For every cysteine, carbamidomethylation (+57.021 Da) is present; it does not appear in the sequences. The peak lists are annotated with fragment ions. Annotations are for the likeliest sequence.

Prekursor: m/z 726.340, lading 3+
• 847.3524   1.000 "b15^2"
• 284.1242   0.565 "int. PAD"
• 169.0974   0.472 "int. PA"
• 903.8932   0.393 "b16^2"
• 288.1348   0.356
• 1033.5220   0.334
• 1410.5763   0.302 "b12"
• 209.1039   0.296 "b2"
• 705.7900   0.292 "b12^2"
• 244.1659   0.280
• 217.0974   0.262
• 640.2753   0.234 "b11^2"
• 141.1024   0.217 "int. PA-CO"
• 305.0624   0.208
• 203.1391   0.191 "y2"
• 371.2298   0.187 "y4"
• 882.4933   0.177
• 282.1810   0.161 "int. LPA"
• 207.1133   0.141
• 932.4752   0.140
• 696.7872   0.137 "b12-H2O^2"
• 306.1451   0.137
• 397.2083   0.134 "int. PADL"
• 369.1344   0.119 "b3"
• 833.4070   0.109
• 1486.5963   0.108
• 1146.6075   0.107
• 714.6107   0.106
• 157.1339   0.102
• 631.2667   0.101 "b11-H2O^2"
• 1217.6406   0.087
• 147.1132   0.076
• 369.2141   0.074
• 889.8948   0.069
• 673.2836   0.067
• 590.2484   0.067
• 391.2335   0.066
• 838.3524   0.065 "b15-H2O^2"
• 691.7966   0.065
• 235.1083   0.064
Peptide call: AHCLSEVEHDTMPADLPAIA, 90%
Monoisotopic mass: 2175.9929 Da
Bonds covered: 7 of 19
Protein match: Albumin (Alb, P07724)
Taxon: Mus musculus
Neutral mass: 2175.998 Da
Peptide ends: one end was not made by the enzyme
Order taken from the database: A1-H2, L4-T11, P13-D15, P17-A18, I19-A20

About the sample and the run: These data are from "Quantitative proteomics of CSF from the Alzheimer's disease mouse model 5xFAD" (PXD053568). The sample derives from Mus musculus. Sample details: material: cerebrospinal fluid. The digestion used trypsin. The peptide ions were fragmented by HCD; the mass spectrometer was Q Exactive HF.